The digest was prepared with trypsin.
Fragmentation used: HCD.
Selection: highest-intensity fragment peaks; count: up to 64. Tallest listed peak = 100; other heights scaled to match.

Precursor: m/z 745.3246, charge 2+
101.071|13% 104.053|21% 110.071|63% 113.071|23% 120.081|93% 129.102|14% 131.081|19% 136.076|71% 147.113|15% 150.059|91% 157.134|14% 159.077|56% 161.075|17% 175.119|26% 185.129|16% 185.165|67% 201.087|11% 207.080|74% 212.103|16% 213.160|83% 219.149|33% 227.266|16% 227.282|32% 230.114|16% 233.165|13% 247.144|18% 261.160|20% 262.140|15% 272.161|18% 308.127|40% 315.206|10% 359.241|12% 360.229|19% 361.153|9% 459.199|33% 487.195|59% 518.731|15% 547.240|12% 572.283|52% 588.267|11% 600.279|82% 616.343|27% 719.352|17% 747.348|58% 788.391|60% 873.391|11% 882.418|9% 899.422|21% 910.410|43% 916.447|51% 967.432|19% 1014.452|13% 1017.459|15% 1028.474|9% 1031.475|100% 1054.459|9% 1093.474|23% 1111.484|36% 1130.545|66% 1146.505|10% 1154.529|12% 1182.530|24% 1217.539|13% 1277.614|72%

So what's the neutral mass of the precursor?
1488.635 Da, where the mass equals 2 times (m/z − 1.00728).

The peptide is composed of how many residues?
14 residues in total.

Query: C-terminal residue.
Methionine, written M.

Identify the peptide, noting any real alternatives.
1) YADHIFYGSGATGM, very strong, 99%

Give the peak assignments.
104.053	immonium M
110.071	immonium H
120.081	immonium F
131.081	internal TG-CO
136.076	immonium Y
150.059	y1
159.077	internal TG
207.080	y2
212.103	internal GAT-H2O
230.114	internal GAT
233.165	internal IF-CO
261.160	internal IF
308.127	y3
361.153	y4-H2O
459.199	a4
487.195	b4
518.731	b9-H2O++
547.240	b10-H2O++
572.283	a5
600.279	b5
719.352	a6
747.348	b6
882.418	a7
910.410	b7
967.432	b8
1054.459	b9
1093.474	b10-H2O
1111.484	b10
1154.529	a11
1182.530	b11

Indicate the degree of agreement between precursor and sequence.
From the calculated m/z, 745.3245, an error of +0.2 ppm follows.